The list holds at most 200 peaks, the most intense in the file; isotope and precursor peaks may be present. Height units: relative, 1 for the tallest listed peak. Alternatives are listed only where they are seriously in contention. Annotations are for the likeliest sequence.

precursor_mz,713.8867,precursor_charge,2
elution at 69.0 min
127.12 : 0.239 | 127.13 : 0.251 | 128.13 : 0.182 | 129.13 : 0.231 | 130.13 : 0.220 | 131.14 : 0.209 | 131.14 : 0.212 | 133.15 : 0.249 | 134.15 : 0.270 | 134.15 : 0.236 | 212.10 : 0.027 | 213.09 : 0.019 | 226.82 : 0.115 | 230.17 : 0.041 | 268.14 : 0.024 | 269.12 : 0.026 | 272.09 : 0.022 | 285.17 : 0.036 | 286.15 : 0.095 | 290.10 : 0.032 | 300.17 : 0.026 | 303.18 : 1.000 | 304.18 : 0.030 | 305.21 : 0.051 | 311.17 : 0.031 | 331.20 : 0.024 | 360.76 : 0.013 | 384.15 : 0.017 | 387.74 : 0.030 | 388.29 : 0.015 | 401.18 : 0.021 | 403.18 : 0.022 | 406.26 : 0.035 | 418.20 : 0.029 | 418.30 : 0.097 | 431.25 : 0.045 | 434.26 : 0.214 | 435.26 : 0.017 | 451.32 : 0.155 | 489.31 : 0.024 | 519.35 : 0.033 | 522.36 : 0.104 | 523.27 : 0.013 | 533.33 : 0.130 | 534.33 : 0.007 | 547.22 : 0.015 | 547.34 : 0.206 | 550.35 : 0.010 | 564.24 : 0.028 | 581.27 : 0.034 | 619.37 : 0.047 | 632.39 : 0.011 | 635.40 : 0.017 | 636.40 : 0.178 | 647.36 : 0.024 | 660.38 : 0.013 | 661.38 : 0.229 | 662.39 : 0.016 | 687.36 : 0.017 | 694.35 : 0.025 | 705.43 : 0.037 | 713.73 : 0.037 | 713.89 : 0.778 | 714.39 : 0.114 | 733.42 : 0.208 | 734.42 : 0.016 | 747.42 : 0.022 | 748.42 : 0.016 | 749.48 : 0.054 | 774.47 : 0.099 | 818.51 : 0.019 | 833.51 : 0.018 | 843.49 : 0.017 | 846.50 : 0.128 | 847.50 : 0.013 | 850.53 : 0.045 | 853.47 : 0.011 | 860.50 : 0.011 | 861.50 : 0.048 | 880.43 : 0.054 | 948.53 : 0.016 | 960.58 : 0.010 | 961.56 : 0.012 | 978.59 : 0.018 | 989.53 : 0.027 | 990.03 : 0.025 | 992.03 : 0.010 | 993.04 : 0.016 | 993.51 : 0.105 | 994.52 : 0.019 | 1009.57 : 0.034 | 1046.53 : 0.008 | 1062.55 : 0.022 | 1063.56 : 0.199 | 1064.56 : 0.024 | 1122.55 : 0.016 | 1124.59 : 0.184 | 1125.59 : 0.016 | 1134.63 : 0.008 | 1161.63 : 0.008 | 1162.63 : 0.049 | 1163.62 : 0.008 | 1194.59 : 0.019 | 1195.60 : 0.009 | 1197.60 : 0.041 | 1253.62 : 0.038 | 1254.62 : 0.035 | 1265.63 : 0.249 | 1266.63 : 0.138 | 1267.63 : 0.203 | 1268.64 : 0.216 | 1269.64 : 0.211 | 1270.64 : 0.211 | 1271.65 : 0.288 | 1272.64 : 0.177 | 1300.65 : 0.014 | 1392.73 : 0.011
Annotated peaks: y2 +QR = 303.18 | y3 +D = 418.20 | y4 +Y = 581.27 | y5 +I = 694.35 | y6 +W = 880.43 | y7 +I = 993.51 | b1 +[+304.2071]-E = 434.26 | b2 +I = 547.34 | b3 +W = 733.42 | b4 +I = 846.50 | b5 +Y = 1009.57 | b6 +D = 1124.59 | y2-H2O = 285.17 | y2-NH3 = 286.15 | y3-NH3 = 401.18 | y4-NH3 = 564.24 | a1 = 406.26 | a2 = 519.35 | a3 = 705.43 | a4 = 818.51 | precursor++ = 713.89 | intact tag = 305.21 | tag reporter = 127.12 | tag reporter = 127.13 | tag reporter = 128.13 | tag reporter = 129.13 | tag reporter = 130.13 | tag reporter = 131.14 | tag reporter = 131.14 | tag reporter = 133.15 | tag reporter = 134.15 | tag reporter = 134.15 | y2 isotope = 304.18 | b1 isotope = 435.26 | precursor++ isotope = 714.39 | b3 isotope = 734.42 | b4 isotope = 847.50 | y7 isotope = 994.52 | b6 isotope = 1125.59
Likeliest peptide: [+304.2071]-EIWIYDQR
Conf.: 99%
Modifications: a TMTpro tag on the N-terminus
Theoretical neutral mass: 1425.7577 Da
Precursor mass error: +0.8 ppm
Share of listed intensity explained: 57%
Source protein: Peptide chain release factor 3 (prfC, Q6ML87)
Species: Bdellovibrio bacteriovorus
Measured neutral mass: 1425.759 Da
Looks chimeric with: [+304.2071]-IDQLSSDVQTLNAK[+304.2071], charge 3, m/z 714.07; its peaks: y1 = 451.32 | y2 = 522.36 | b2 = 533.33 | y3 = 636.40 | b3 = 661.38 | y4 = 749.48 | b4 = 774.47 | y5 = 850.53 | b5 = 861.50 | b6 = 948.53 | y6 = 978.59 | b7 = 1063.56 | b8 = 1162.63

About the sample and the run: This sample is of Bdellovibrio bacteriovorus HD100 origin. Sample details: strain: HD100 and K-12 MG1655; material: cell pellet; genotype: wild type; medium: Ca/HEPES buffer. Digested with trypsin. MS used: Orbitrap Fusion Lumos.